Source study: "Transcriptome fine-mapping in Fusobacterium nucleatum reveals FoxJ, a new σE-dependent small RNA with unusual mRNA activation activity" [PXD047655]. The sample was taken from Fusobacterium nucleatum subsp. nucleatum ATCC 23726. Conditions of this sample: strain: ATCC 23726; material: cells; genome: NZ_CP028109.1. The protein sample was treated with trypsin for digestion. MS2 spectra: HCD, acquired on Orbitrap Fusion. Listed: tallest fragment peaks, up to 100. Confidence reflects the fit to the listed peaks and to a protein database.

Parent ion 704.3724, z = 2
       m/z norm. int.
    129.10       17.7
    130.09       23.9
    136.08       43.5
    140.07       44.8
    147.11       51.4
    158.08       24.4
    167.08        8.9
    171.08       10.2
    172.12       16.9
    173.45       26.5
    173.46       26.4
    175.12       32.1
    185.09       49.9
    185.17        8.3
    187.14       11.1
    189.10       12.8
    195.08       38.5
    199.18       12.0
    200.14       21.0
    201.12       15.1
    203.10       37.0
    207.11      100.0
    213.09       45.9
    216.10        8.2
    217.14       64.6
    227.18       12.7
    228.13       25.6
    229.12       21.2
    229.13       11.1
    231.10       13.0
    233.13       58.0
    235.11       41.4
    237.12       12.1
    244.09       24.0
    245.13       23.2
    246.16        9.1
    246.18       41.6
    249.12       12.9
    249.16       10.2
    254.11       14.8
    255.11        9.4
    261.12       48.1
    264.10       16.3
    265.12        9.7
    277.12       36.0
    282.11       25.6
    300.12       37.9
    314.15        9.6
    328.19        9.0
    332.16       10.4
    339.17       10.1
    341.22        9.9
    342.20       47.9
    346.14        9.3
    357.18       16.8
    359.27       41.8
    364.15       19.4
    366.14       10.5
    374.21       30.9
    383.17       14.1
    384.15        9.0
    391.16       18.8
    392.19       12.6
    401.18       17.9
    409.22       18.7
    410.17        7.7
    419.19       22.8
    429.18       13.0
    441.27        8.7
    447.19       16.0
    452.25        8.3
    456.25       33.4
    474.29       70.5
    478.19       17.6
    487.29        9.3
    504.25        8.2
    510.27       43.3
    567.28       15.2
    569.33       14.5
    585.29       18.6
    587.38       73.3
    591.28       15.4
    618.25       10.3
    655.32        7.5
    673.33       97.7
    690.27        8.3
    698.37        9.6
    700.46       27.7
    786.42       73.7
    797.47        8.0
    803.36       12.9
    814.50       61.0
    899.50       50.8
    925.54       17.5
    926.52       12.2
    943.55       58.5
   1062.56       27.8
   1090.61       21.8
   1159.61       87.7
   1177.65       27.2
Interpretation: ETSFENIIDLVK (99%)
Mods: none; Calculated monoisotopic mass: 1406.7293 Da; Precursor error: +0.7 ppm; Bond coverage: 10 of 11; Species: Fusobacterium nucleatum; Residues the ladder does not order: E1-T2
Peak labels: 129.10 y1-H2O, 130.09 y1-NH3, 147.11 y1, 203.10 a2, 213.09 b2-H2O, 231.10 b2, 246.18 y2, 300.12 b3-H2O, 328.19 internal DLV, 339.17 internal ENI-H2O, 341.22 internal NII, 342.20 internal IID, 346.14 internal SFE-H2O, 357.18 internal ENI, 359.27 y3, 364.15 internal SFE, 391.16 internal FEN, 441.27 internal IDLV, 447.19 b4-H2O, 456.25 internal NIID, 474.29 y4, 478.19 internal SFEN, 504.25 internal FENI, 587.38 y5, 690.27 b6-H2O, 700.46 y6, 797.47 y7-NH3, 803.36 b7-H2O, 814.50 y7, 925.54 y8-H2O, 926.52 y8-NH3, 943.55 y8, 1090.61 y9, 1177.65 y10
Further peaks fit a co-eluting peptide: MLSFEGNTAPYLLYTYAR (3+), giving 175.12 y1, 245.13 b2, 246.16 y2, 332.16 b3, 409.22 y3, 510.27 y4, 673.33 y5, 786.42 y6, 899.50 y7, 1062.56 y8, 1159.61 y9